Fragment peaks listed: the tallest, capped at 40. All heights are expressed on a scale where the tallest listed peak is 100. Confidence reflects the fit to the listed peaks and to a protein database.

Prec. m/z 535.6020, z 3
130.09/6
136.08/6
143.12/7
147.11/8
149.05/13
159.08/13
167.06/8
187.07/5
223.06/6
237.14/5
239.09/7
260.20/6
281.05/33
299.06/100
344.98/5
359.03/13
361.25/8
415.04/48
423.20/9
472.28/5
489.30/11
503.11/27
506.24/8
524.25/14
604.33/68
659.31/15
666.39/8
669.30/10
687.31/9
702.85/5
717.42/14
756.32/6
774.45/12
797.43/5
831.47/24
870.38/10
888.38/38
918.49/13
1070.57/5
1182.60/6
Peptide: DAVHTYSGGLDQTLK
Confidence: 99%
PTMs: none
Calculated monoisotopic mass: 1603.7842 Da
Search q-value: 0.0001
Residues the ladder does not order: D1-A2, V3-H4
Labelled peaks:
147.11	y1
260.20	y2
361.25	y3
489.30	y4
604.33	y5
717.42	y6
831.47	y8
918.49	y9
1182.60	y11
187.07	b2
423.20	b4
524.25	b5
687.31	b6
888.38	b9
130.09	y1-NH3
472.28	y4-NH3
506.24	b5-H2O
669.30	b6-H2O
756.32	b7-H2O
870.38	b9-H2O
159.08	a2
659.31	a6
237.14	int. VH
136.08	imm Y

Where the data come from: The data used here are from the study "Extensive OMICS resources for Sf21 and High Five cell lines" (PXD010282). The study covers Spodoptera frugiperda and Trichoplusia ni. Sample conditions: strain: High Five; material: cells; extract: tryptic peptides, high pH reversed-phase prefractionated; method: MaxQuant Andromeda peak list, HCD FTMS. Cleavage enzyme: trypsin. Peaks come from MaxQuant's processed lists, in which most multiply charged fragments are given as 1+.